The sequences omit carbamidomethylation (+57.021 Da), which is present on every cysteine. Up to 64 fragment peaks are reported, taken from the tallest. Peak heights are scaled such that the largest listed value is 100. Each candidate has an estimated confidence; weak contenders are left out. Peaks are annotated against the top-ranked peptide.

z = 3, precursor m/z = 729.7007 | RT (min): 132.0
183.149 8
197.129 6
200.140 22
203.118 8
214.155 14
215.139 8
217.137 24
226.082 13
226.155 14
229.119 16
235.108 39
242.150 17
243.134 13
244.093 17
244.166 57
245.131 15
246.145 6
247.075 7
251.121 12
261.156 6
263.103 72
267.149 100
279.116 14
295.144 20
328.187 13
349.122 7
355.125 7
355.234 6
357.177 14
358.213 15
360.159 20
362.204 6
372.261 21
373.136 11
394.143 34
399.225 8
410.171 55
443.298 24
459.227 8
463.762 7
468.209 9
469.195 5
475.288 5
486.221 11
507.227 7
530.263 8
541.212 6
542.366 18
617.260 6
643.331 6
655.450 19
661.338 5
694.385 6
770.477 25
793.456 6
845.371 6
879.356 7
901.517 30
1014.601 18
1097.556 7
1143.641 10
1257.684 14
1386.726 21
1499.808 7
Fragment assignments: {"AK internal": 200.14, "IE-CO internal": 215.14, "MI-CO internal": 217.14, "EN-H2O internal": 226.08, "y2-H2O": 226.16, "DL internal": 229.12, "FD-CO internal": 235.11, "IE internal": 243.13, "EN internal": 244.09, "y2": 244.17, "MI internal": 245.13, "MD internal": 247.08, "FM-CO internal": 251.12, "FD internal": 263.10, "a2": 267.15, "FM internal": 279.12, "b2": 295.14, "DLV internal": 328.19, "ENE-H2O internal": 355.13, "y3-NH3": 355.23, "IEN internal": 357.18, "LMD internal": 360.16, "y3": 372.26, "ENE internal": 373.14, "DFM internal": 394.14, "DLVA internal": 399.23, "b3": 410.17, "y4": 443.30, "MDLV internal": 459.23, "IENE internal": 486.22, "DFMI internal": 507.23, "FDFM internal": 541.21, "y5": 542.37, "y6": 655.45, "y7": 770.48, "y8": 901.52, "y9": 1014.60, "y10": 1143.64, "y11": 1257.68, "y12": 1386.73, "y13": 1499.81}
Best hit: FFDFMIENELMDLVAKPK (very strong, 99%)
Mods: none | Calculated mass: 2186.0792 Da | Matched intensity: 83% | Source protein: Oligoendopeptidase, M3 family (HMPREF0397_0887, D5RCF2) | Residues: 304-321 | Taxon: Fusobacterium nucleatum | Measured neutral mass: 2186.080 Da | Stretches of unproven order: F4-M5, P17-K18

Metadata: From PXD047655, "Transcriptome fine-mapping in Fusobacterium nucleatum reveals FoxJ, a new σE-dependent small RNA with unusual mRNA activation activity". Source organism: Fusobacterium nucleatum subsp. nucleatum ATCC 23726. The sample: strain: ATCC 23726; material: cells; genome: NZ_CP028109.1. Proteolysis was carried out with trypsin. These are HCD spectra acquired on Orbitrap Fusion.